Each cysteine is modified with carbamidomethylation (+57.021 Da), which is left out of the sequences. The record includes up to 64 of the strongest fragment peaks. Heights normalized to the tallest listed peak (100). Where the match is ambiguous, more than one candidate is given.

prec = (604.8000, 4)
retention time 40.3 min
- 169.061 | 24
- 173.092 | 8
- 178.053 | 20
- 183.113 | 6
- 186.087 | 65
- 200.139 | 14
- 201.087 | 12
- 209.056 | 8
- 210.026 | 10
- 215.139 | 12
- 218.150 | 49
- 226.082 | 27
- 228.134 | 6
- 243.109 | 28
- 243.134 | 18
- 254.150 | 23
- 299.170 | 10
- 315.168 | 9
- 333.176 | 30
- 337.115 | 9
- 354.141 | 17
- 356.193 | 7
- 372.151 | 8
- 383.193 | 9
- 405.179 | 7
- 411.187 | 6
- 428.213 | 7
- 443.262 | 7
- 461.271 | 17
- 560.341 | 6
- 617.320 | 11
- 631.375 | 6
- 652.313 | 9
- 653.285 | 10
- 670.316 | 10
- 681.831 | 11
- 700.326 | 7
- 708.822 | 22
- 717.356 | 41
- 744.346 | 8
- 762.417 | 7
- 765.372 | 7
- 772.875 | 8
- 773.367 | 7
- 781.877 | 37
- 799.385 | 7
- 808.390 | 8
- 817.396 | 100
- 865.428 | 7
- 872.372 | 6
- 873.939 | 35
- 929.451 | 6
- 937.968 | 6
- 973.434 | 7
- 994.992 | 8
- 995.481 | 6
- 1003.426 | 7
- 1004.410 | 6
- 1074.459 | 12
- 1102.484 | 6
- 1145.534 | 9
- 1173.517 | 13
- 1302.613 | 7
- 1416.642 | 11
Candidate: ANLENQIAEAEERGEMAVKDAK
Assignment confidence: very strong
Lower-ranked matches: none in contention
PTMs: none
Monoisotopic mass: 2415.1700 Da
Mass error: +0.4 ppm
Precursor neutral mass: 2415.171 Da
Residues whose order the peaks leave open: A1-N2, E12-E15, A21-K22
Explained peaks: 169.061 [b2-NH3]; 173.092 [internal AE-CO]; 186.087 [b2]; 200.139 [y2-H2O]; 201.087 [internal AE]; 215.139 [internal LE-CO]; 218.150 [y2]; 228.134 [internal NL]; 243.109 [internal NQ]; 243.134 [internal LE]; 299.170 [b3]; 315.168 [y3-H2O]; 333.176 [y3]; 354.141 [internal ENQ-H2O]; 356.193 [internal NQI]; 372.151 [internal ENQ]; 411.187 [b4-NH3]; 428.213 [b4]; 443.262 [y4-H2O]; 461.271 [y4]; 560.341 [y5]; 617.320 [y11++]; 631.375 [y6]; 653.285 [b6-NH3]; 670.316 [b6]; 681.831 [y12++]; 717.356 [y13++]; 762.417 [y7]; 772.875 [y14-H2O++]; 773.367 [y14-NH3++]; 781.877 [y14++]; 808.390 [y15-H2O++]; 817.396 [y15++]; 865.428 [y16-NH3++]; 873.939 [y16++]; 929.451 [y17-NH3++]; 937.968 [y17++]; 994.992 [y18++]

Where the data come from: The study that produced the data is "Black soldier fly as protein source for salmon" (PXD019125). Material from Salmo salar was analysed. Recorded for this sample: material: skin mucus; time: 7 weeks of feeding. The proteins had been digested by trypsin. Recorded with HCD fragmentation (instrument: Q Exactive).